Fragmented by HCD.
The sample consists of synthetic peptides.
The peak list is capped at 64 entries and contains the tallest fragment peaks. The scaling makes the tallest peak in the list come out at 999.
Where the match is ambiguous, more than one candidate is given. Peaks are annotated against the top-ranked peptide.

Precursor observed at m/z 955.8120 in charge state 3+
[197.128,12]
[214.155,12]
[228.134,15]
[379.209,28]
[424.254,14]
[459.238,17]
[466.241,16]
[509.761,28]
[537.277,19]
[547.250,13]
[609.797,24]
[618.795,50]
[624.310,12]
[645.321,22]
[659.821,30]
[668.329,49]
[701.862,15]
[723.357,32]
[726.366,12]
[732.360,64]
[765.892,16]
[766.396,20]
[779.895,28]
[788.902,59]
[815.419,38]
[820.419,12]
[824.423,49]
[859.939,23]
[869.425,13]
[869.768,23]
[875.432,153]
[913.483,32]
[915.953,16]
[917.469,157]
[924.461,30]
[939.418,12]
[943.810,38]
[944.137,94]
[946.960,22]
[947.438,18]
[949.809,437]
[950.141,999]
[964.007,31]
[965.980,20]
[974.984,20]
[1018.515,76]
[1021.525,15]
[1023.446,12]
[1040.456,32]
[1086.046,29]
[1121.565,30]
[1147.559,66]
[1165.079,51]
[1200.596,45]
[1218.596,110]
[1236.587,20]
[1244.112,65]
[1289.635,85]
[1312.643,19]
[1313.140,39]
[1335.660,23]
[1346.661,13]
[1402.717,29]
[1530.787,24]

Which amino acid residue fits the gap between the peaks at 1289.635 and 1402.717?
The step is 113.082; leucine or isoleucine (L/I) has residue mass 113.084 and matches it.

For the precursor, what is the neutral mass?
Take the m/z, subtract 1.00728, multiply what remains by 3, and you get 2864.414 Da.

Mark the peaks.
* 197.128 = internal PV
* 214.155 = a2
* 228.134 = internal VQ
* 379.209 = b3
* 424.254 = internal PVVQ
* 459.238 = y8++
* 466.241 = b4
* 509.761 = y9++
* 537.277 = b5
* 609.797 = y11++
* 618.795 = b12++
* 624.310 = b6
* 645.321 = y12++
* 659.821 = b13-NH3++
* 668.329 = b13++
* 701.862 = y13++
* 723.357 = b14-H2O++
* 732.360 = b14++
* 765.892 = y14++
* 766.396 = y14++ M+1
* 779.895 = b15-H2O++
* 788.902 = b15++
* 815.419 = y15++
* 820.419 = y7
* 824.423 = b16++
* 859.939 = b17++
* 875.432 = y25+++
* 913.483 = y17++
* 915.953 = b18-NH3++
* 917.469 = y8
* 924.461 = b18++
* 939.418 = b9
* 949.809 = precursor-H2O+++
* 950.141 = precursor-NH3+++
* 964.007 = y18++
* 965.980 = b19-H2O++
* 974.984 = b19++
* 1018.515 = y9
* 1021.525 = y19++
* 1023.446 = b10-NH3
* 1040.456 = b10
* 1086.046 = y20++
* 1121.565 = y21++
* 1147.559 = y10
* 1165.079 = y22++
* 1200.596 = y23++
* 1218.596 = y11
* 1236.587 = b12
* 1244.112 = y24++
* 1289.635 = y12
* 1312.643 = y25++
* 1313.140 = y25++ M+1
* 1335.660 = b13
* 1402.717 = y13
* 1530.787 = y14

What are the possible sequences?
QLHSASAEDTPVVQLAAETPTAESKER, probability 99%